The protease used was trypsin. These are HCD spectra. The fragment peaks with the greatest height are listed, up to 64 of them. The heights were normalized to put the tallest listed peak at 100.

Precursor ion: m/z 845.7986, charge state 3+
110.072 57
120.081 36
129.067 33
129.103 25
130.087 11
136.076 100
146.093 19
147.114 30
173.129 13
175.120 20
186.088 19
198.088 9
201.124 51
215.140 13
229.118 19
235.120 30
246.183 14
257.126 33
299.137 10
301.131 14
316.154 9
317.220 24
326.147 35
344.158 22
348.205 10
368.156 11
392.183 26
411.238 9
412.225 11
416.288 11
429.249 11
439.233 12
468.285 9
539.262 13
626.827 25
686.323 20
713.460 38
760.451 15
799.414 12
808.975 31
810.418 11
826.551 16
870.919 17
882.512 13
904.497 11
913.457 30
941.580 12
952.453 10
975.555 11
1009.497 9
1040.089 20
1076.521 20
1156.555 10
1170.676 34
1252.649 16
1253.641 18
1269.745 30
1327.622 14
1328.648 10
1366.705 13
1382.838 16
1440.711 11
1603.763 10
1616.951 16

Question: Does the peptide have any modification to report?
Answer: No, none.

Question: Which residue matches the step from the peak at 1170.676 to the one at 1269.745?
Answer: The distance between the peaks is 99.069, which fits the residue mass of valine (V), 99.068.

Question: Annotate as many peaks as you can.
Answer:
110.07 imm(H)
120.08 imm(F)
129.07 b2
129.10 y1-H2O
130.09 y1-NH3
147.11 y1
173.13 int(SI-CO)
186.09 int(GQ)
201.12 int(SI)
229.12 int(DL)
235.12 int(PH)
246.18 y2
257.13 b3
316.15 int(ESV)
317.22 y3
326.15 b4-H2O
344.16 b4
348.21 int(PHL)
416.29 y4
439.23 b5-H2O
468.29 int(PSLVA)
713.46 y7
760.45 y14++
808.98 y15++
826.55 y8
882.51 y16++
941.58 y9
975.56 y18++
1040.09 y19++
1170.68 y11
1269.75 y12
1382.84 y13
1616.95 y15

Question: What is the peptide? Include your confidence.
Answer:
- AGQSIESVFPHLVTQDLPSLVAVK 0.99

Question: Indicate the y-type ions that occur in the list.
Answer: y1, y2, y3, y4, y7, y8, y9, y11, y12, y13, y14, y15, y16, y18 and y19.